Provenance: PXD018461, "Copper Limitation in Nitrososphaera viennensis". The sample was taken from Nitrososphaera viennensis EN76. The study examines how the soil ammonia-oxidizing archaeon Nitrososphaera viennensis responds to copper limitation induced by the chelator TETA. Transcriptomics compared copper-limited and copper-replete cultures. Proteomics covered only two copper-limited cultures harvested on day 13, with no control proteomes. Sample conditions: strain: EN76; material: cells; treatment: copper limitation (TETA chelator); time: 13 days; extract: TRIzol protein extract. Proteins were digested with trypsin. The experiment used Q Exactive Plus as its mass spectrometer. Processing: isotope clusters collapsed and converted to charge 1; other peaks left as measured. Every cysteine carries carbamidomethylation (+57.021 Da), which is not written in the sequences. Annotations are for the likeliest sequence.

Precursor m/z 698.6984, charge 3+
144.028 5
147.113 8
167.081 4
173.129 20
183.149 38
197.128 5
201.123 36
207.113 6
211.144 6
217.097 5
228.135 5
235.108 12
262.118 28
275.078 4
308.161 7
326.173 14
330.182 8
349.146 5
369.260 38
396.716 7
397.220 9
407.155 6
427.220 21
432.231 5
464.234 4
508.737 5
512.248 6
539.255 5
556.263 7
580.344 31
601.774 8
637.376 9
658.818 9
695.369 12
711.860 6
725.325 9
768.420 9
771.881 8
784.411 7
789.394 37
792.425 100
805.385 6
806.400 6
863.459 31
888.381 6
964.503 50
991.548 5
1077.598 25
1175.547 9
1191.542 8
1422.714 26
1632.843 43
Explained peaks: 147.113 y1, 580.344 y5, 695.369 y6, 792.425 y7, 396.716 y7^2+, 863.459 y8, 432.231 y8^2+, 964.503 y9, 1077.598 y10, 1422.714 y13, 711.860 y13^2+, 1632.843 y15, 201.123 b2, 330.182 b3-H2O, 173.129 a2, 183.149 int(PI-CO), 207.113 int(SF-CO), 211.144 int(PI), 217.097 int(SF-H2O), 235.108 int(SF), 262.118 int(FN), 427.220 int(PITD), 556.263 int(PITDE)
Candidates, best first: {"LSFNPITDELTAPDGTKFK": "confident"}
Mods: none
Precursor mass error: +2.5 ppm
Explained intensity: 67%
Protein: Aconitate hydratase (aco, A0A060HP07)
Location: 487-505
Protein's organism: Nitrososphaera viennensis
Observed mass: 2093.073 Da